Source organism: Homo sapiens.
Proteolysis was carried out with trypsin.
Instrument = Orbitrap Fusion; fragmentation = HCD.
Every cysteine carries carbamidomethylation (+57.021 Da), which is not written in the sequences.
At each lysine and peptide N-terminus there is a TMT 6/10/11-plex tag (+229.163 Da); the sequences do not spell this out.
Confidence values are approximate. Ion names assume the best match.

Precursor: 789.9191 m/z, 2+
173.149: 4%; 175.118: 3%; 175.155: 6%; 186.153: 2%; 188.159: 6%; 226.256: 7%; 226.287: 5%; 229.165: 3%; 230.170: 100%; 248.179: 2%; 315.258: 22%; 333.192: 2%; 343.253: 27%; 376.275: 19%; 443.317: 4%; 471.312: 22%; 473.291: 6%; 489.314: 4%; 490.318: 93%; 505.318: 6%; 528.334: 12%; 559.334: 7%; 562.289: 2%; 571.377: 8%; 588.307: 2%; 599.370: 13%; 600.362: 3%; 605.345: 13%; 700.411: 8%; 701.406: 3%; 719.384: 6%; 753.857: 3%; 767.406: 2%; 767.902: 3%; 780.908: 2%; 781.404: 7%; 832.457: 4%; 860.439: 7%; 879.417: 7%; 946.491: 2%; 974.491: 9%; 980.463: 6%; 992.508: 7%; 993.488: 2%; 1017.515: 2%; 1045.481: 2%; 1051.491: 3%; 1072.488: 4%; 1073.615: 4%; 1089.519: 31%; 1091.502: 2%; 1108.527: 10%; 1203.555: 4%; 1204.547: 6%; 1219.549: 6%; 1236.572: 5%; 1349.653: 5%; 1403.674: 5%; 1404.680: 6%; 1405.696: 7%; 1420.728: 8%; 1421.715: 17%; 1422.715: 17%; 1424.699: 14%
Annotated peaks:
376.275,y1
490.318,y2
605.345,y3
719.384,y4
879.417,y5
980.463,y6
1051.491,y7
1108.527,y8
1236.572,y9
343.253,b1
471.312,b2
528.334,b3
599.370,b4
700.411,b5
860.439,b6
974.491,b7
1089.519,b8
1203.555,b9
473.291,y2-NH3
1091.502,y8-NH3
1219.549,y9-NH3
1072.488,b8-NH3
315.258,a1
443.317,a2
571.377,a4
832.457,a6
946.491,a7
780.908,parent-H2O++
781.404,parent-NH3++
230.170,cleaved tag
Top hit: LQGATCNN(+0.98)NK, high, 99%
Mods: deamidation on N8
Molecular formula: C59[13C]8H113N17[15N]2O22S
Calculated mass: 1577.8237 Da
Error: -0.1 ppm
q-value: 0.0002
Source protein: Cytoplasmic dynein 1 heavy chain 1 (DYNC1H1, Q14204)
Location: 4565-4574
Taxon: Homo sapiens
Order taken from the database: none